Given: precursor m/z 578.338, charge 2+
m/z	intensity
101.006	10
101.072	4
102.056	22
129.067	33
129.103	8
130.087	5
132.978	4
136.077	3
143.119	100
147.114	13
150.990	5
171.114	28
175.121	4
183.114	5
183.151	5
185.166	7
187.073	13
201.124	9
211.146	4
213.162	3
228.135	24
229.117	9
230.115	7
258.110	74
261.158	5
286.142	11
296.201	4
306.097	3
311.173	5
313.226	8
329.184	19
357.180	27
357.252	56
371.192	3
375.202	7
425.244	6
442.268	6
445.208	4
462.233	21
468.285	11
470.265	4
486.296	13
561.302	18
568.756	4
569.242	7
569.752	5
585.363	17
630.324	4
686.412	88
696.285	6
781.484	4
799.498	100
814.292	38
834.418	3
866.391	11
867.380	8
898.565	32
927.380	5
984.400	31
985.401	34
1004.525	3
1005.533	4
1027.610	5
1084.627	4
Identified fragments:
- 799.498: y7+
- 686.412: y6+
- 258.110: b3+
- 357.252: y3+
- 129.067: b2+
- 898.565: y8+
- 357.180: b4+
- 102.056: imm(E)
- 329.184: a4+
- 585.363: y5+
- 486.296: y4+
- 187.073: GE internal
- 147.114: y1+
- 286.142: GEV internal
- 468.285: y4-H2O+
- 201.124: TV internal
- 129.103: y1-H2O+
- 185.166: VI-CO internal
- 230.115: a3+
- 442.268: a5+
- 183.114: TV-H2O internal
- 183.151: PI-CO internal
- 1027.610: y9+
- 130.087: y1-NH3+
- 101.072: a2+
- 470.265: b5+
- 781.484: y7-H2O+
- 1084.627: y10+
- 211.146: PI internal
- 213.162: VI internal
Interpretation: AGEVITVEPIK
Estimated confidence: 99%
Alternatives: none in contention
Modified residues: none | Formula: C52H90N12O17 | Calculated mass: 1154.6547 Da | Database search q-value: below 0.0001 | From protein: Integrase (C3Y92_20620, A0A4P6HQU1)

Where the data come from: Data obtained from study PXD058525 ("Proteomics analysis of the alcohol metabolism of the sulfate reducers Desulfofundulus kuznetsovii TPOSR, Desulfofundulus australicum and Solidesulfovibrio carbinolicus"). Experimental condition: material: cells; genotype: wild type; treatment: electron donor: methanol; dose: 20 mM; medium: sulfate basal medium with cobalt and vitamin B12; time: mid-exponential phase. For digestion, trypsin was used. Measured on Orbitrap Exploris 480 (HCD).